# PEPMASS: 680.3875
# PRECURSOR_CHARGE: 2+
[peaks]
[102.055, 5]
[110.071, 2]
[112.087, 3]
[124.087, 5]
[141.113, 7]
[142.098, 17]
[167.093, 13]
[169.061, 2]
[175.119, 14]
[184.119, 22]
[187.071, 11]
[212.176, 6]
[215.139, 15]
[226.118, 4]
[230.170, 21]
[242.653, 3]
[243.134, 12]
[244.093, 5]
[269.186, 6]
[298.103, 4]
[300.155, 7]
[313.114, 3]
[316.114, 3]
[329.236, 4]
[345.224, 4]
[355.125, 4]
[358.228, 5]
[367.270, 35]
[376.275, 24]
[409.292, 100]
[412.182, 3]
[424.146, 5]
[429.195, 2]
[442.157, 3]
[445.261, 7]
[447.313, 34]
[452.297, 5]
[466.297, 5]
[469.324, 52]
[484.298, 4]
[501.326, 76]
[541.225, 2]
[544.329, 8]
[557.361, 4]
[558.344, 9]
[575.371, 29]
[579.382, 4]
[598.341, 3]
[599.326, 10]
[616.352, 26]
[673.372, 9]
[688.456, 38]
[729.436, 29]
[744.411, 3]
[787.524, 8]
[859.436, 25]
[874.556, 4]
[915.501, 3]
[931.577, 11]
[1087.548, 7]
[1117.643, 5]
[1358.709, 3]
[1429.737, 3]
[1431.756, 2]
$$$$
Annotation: y1 at 376.275; y2 at 447.313; y3 at 575.371; y4 at 688.456; y5 at 787.524; y6 at 874.556; y7 at 931.577; y7++ at 466.297; y9 at 1117.643; b2 at 243.134; b3 at 300.155; b4 at 429.195; y3-H2O at 557.361; y3-NH3 at 558.344; a2 at 215.139; internal GEG at 244.093; internal EGE-H2O at 298.103; internal EGE at 316.114; immonium E at 102.055; intact tag at 230.170
Candidate peptides: {"IEGEGSVLQAK[TMT6plex]": "99%"}
Modified residues: a TMT 6/10/11-plex tag on K11 | Elemental formula: C56[13C]4H103N14[15N]O20 | Precursor mass error: -0.3 ppm | Intensity explained: 30% | Cleavages seen: 9 of 10 | Organism: Homo sapiens | Observed mass: 1358.760 Da | Order not shown by the fragments: I1-E2

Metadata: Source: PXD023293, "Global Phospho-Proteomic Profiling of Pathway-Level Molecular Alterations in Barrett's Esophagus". This one is from Homo sapiens. Sample conditions: material: esophageal biopsy; multiplexed: Barrett's esophagus, paired adjacent normal and non-Barrett's control biopsies. The digest was prepared with trypsin. Measurements were performed with Q Exactive HF-X as the instrument. Peaks come from MaxQuant's processed lists, in which most multiply charged fragments are given as 1+.